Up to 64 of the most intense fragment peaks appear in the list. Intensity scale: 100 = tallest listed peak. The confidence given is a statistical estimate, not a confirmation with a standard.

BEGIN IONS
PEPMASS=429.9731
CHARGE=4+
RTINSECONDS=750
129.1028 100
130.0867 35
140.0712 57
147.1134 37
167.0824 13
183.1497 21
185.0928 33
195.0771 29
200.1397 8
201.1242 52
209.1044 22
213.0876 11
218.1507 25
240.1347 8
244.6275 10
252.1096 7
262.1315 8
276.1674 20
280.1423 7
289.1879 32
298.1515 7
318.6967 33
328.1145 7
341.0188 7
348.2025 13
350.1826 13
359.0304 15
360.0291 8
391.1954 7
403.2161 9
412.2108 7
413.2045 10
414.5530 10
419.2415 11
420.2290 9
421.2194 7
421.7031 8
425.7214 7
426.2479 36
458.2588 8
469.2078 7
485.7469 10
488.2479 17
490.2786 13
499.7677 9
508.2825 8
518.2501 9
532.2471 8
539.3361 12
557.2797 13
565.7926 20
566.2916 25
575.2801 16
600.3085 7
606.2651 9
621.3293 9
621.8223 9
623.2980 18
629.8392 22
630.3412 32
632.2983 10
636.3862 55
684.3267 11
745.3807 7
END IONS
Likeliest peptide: ETDIKDQNHPIHAAK
Probability correct: 99%
Modified residues: none; Elemental formula: C73H117N23O25; Monoisotopic mass: 1715.8591 Da; Precursor error: +2.4 ppm; Share of listed intensity explained: 61%; Cleavages seen: 9 of 14; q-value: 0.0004; Observed mass: 1715.863 Da; Residues the ladder does not order: E1-I4, Q7-H9
Fragment assignments: y1-H2O at 129.1028; y1-NH3 at 130.0867; y1 at 147.1134; y2-H2O at 200.1397; y2-NH3 at 201.1242; internal-HA at 209.1044; b2-H2O at 213.0876; y2 at 218.1507; internal-NH at 252.1096; internal-HAA at 280.1423; y3 at 289.1879; y6^2+ at 318.6967; b3-H2O at 328.1145; internal-HPI at 348.2025; internal-PIHA at 419.2415; y11^3+ at 420.2290; p-NH3^4+ at 425.7214; y4 at 426.2479; internal-PIHAA at 490.2786; y9-NH3^2+ at 499.7677; y9^2+ at 508.2825; b9-H2O^2+ at 532.2471; y5 at 539.3361; y10-NH3^2+ at 557.2797; y10^2+ at 565.7926; y10^2+ 13C at 566.2916; y11-NH3^2+ at 621.3293; y11^2+ at 629.8392; y11^2+ 13C at 630.3412; y6 at 636.3862; b6-H2O at 684.3267

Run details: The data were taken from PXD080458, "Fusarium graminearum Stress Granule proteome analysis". This sample is of Fusarium graminearum origin. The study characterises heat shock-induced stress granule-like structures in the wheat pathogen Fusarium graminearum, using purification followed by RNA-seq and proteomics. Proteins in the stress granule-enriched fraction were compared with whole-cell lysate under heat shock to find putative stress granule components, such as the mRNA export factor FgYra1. Experimental condition: extract: stress granule-enriched fraction. The protein sample was treated with trypsin for digestion. Spectra were acquired on Q Exactive.